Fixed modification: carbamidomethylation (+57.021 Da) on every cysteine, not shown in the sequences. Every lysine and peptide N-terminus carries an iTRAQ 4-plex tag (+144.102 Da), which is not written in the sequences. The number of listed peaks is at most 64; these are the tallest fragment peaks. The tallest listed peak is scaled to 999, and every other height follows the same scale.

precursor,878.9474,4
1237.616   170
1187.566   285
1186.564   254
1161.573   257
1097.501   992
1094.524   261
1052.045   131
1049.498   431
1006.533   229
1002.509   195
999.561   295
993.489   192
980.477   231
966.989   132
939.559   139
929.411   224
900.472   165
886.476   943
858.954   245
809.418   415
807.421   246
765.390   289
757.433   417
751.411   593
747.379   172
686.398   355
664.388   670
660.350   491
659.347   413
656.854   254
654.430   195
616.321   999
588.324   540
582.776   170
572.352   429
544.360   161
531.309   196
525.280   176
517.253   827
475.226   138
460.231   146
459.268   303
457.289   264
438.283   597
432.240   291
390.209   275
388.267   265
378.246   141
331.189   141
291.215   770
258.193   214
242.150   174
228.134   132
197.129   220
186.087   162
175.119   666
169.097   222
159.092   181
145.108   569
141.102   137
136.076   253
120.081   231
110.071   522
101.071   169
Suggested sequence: MKETAEAFLGHNVTN[Deamidated]AVITVPAYFNDSQR
Confidence in the match: highly likely, 85%
Precursor error: -1.3 ppm
Matched intensity: 26%
Bond coverage: 10 of 28
Order taken from the database: M1-A7, F8-N12, T14-N15, I18-V20, P21-A22, Y23-D26, S27-Q28
Labelled peaks:
1237.616   170 = ?
1187.566   285 = ?
1186.564   254 = ?
1161.573   257 = ?
1097.501   992 = y(9)
1094.524   261 = ?
1052.045   131 = b(17)(2+)
1049.498   431 = ?
1006.533   229 = ?
1002.509   195 = b(16)(2+)
999.561   295 = ?
993.489   192 = ?
980.477   231 = ?
966.989   132 = b(15)(2+)
939.559   139 = ?
929.411   224 = y(7)
900.472   165 = b(14)-H2O(2+)
886.476   943 = ?
858.954   245 = b(13)(2+)
809.418   415 = b(12)(2+)
807.421   246 = ?
765.390   289 = ?
757.433   417 = ?
751.411   593 = ?
747.379   172 = ?
686.398   355 = ?
664.388   670 = ?
660.350   491 = ?
659.347   413 = ?
656.854   254 = ?
654.430   195 = ?
616.321   999 = ?
588.324   540 = ?
582.776   170 = ?
572.352   429 = ?
544.360   161 = ?
531.309   196 = ?
525.280   176 = b(7)(2+)
517.253   827 = ?
475.226   138 = ?
460.231   146 = ?
459.268   303 = ?
457.289   264 = ?
438.283   597 = ?
432.240   291 = ?
390.209   275 = y(3)
388.267   265 = ?
378.246   141 = ?
331.189   141 = ?
291.215   770 = ?
258.193   214 = ?
242.150   174 = ?
228.134   132 = ?
197.129   220 = ?
186.087   162 = ?
175.119   666 = y(1)
169.097   222 = ?
159.092   181 = ?
145.108   569 = whole tag
141.102   137 = ?
136.076   253 = Y immonium
120.081   231 = F immonium
110.071   522 = H immonium
101.071   169 = Q immonium

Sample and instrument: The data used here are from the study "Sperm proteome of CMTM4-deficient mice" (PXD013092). Species: Mus musculus. Cleavage enzyme: trypsin. Instrument = Q Exactive.